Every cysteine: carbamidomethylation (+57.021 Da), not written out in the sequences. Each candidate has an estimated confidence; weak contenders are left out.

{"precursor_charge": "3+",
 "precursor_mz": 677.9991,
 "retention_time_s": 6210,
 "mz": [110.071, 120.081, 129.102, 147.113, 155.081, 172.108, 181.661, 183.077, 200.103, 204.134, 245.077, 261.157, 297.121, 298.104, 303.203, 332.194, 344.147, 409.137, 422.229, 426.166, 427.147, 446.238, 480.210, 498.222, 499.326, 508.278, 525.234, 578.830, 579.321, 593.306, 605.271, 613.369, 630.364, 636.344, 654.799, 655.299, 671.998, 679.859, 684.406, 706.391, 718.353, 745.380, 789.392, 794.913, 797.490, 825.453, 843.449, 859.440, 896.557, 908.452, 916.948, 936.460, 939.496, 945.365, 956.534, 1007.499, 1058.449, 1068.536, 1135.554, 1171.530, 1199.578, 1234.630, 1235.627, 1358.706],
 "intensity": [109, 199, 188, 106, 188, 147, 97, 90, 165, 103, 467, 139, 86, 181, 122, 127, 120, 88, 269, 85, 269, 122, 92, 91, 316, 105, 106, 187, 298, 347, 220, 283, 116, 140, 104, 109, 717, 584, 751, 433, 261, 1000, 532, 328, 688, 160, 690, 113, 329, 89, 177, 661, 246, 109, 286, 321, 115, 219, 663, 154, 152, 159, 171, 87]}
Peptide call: QADEVMSDSLLHLFNAGGK
Chance of being right: 99%
Close rivals: none
Modified residues: none
Formula: C87H138N24O30S
Calculated monoisotopic mass: 2030.9731 Da
Share of listed intensity explained: 54%
Backbone bonds with an ion: 16 of 18
Organism: Mycobacterium tuberculosis
Residues the ladder does not order: Q1-A2, S9-L10
Annotated peaks:
immonium H 110.071
immonium F 120.081
y1-H2O 129.102
y1 147.113
a2 172.108
b2-NH3 183.077
b2 200.103
y2 204.134
internal DE 245.077
y3 261.157
b3-H2O 297.121
b3-NH3 298.104
y4 332.194
internal DEV 344.147
y8²⁺ 422.229
b4-H2O 426.166
b4-NH3 427.147
y5 446.238
b5-H2O 525.234
y11²⁺ 578.830
y6 593.306
y12²⁺ 636.344
b12-H2O²⁺ 654.799
b12-H2O²⁺ 13C 655.299
precursor-H2O³⁺ 671.998
y13²⁺ 679.859
y7 706.391
y14²⁺ 745.380
y15²⁺ 794.913
y8 843.449
y16²⁺ 859.440
y17²⁺ 916.948
b9-H2O 945.365
y9 956.534
b10-H2O 1058.449
b11-H2O 1171.530
y13 1358.706

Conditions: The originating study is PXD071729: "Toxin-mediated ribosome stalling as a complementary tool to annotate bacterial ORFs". The sample was obtained from Mycobacterium tuberculosis H37Rv. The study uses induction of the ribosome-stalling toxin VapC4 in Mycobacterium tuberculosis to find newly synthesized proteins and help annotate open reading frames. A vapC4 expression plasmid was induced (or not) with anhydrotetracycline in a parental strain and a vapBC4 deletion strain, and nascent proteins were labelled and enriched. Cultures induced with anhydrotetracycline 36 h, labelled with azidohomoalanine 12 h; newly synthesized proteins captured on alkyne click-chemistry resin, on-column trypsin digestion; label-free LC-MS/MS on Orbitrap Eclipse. Protease used: trypsin. Spectra were acquired on Orbitrap Eclipse.